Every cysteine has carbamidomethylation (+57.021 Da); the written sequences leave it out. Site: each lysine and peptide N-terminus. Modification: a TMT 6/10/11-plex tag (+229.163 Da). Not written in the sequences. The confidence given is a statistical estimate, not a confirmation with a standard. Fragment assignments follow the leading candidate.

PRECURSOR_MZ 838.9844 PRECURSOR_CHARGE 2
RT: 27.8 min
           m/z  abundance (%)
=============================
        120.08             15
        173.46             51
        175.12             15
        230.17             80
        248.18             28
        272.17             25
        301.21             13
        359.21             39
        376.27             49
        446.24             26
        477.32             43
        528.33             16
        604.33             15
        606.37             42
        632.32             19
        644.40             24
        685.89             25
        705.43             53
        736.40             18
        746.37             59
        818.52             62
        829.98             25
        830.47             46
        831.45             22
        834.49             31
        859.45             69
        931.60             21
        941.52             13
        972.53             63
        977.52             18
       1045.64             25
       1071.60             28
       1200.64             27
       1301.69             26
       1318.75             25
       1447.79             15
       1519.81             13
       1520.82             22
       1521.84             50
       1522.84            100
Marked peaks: 376.27 [y1 +K]; 477.32 [y2 +T]; 606.37 [y3 +E]; 705.43 [y4 +V]; 818.52 [y5 +I]; 931.60 [y6 +I]; 1045.64 [y7 +N]; 1318.75 [y9 +SW]; 359.21 [b1 +E]; 446.24 [b2 +S]; 632.32 [b3 +W]; 746.37 [b4 +N]; 859.45 [b5 +I]; 972.53 [b6 +I]; 1071.60 [b7 +V]; 1200.64 [b8 +E]; 1301.69 [b9 +T]; 604.33 [a3]; 831.45 [a5]; 829.98 [precursor-H2O++]; 830.47 [precursor-NH3++]; 230.17 [tag ion]
Matches:
1. ESWNIIVETK, confident, 99%
Molecular formula: C71[13C]8H127N15[15N]2O22
Matched intensity: 64%
From protein: Peptide hydrolase (CTHT_0050060, G0SBF2)
Location: 242-251
Protein's organism: Chaetomium thermophilum
Observed mass: 1675.954 Da
Order taken from the database: none

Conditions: The biological material was derived from Thermochaetoides thermophila. Experimental condition: strain: CGMCC 3.17990; material: mycelium; medium: CCM medium; time: 3 days growth; temperature: 30, 50 and 55 °C mixed in one TMT set; fraction: 2. Proteins were digested with trypsin. Peptides were fragmented with HCD and the spectra were recorded on Q Exactive Plus.